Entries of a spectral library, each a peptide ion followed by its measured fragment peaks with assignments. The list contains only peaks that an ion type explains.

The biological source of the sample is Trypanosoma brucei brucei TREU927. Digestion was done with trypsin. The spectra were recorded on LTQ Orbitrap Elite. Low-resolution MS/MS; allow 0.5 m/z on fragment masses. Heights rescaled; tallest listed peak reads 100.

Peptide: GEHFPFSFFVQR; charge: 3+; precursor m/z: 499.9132
m/z: 175.2 Int.: 7 <y1>
m/z: 275.3 Int.: 14 <y4²⁺>
m/z: 303.2 Int.: 24 <y2>
m/z: 358.4 Int.: 6 <b6²⁺>
m/z: 392.5 Int.: 19 <y6²⁺>
m/z: 402.3 Int.: 48 <y3>
m/z: 403.3 Int.: 11 <y3 iso1>
m/z: 466.1 Int.: 33 <y7²⁺>
m/z: 475.5 Int.: 53 <b8²⁺>
m/z: 549.2 Int.: 100 <y4>
m/z: 598.7 Int.: 14 <b10²⁺>
m/z: 696.5 Int.: 9 <y5>
m/z: 697.5 Int.: 5 <y5 iso1>
m/z: 802.5 Int.: 6 <b7>
m/z: 949.5 Int.: 6 <b8>
How sure: very high, 99%

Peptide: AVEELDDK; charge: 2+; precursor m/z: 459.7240
m/z: 143.1 Int.: 22 <a2>
m/z: 147.1 Int.: 8 <y1>
m/z: 171.1 Int.: 40 <b2>
m/z: 262.1 Int.: 12 <y2>
m/z: 300.1 Int.: 7 <b3>
m/z: 365.7 Int.: 8 <y6-H2O²⁺>
m/z: 377.2 Int.: 10 <y3>
m/z: 429.2 Int.: 7 <b4>
m/z: 451.0 Int.: 71 <prec-H2O²⁺>
m/z: 490.3 Int.: 7 <y4>
m/z: 542.1 Int.: 7 <b5>
m/z: 619.2 Int.: 16 <y5>
m/z: 748.3 Int.: 100 <y6>
m/z: 749.3 Int.: 35 <y6 iso1>
How sure: very high, 99%